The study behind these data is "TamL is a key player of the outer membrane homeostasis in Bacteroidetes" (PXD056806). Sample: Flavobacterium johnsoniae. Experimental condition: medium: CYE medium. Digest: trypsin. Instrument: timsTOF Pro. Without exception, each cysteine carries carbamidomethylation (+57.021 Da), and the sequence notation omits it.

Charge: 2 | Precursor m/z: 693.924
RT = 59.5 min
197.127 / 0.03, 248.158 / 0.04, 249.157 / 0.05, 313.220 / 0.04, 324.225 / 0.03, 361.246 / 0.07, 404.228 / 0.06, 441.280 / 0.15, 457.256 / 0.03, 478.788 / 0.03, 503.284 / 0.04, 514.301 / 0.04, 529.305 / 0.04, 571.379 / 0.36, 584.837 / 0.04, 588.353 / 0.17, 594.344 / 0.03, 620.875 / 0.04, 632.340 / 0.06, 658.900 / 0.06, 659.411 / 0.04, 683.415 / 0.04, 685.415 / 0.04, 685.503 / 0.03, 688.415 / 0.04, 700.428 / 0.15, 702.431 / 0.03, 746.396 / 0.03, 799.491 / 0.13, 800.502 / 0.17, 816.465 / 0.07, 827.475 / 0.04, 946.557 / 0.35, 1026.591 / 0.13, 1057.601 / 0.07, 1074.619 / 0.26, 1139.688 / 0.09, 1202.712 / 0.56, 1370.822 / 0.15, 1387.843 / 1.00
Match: ALKQFVEPLITK [0.99]
Modified residues: none
Chemical formula: C66H111N15O17
Bonds covered: 10 of 11
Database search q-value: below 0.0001
From protein: Large ribosomal subunit protein bL17 (rplQ, A5FN14)
Taxon: Flavobacterium johnsoniae
Measured neutral mass: 1385.833 Da
Residues the ladder does not order: A1-L2
Annotation: y2 at 248.16, b3 at 313.22, y3 at 361.25, KQF internal at 404.23, b4 at 441.28, b8^2+ at 457.26, y9-NH3^2+ at 529.31, y5 at 571.38, b5 at 588.35, b11^2+ at 620.88, precursor-NH3^2+ at 685.42, y6 at 700.43, y7 at 799.49, b7 at 816.47, y8 at 946.56, b9 at 1026.59, y9-NH3 at 1057.60, y9 at 1074.62, b10 at 1139.69, y10 at 1202.71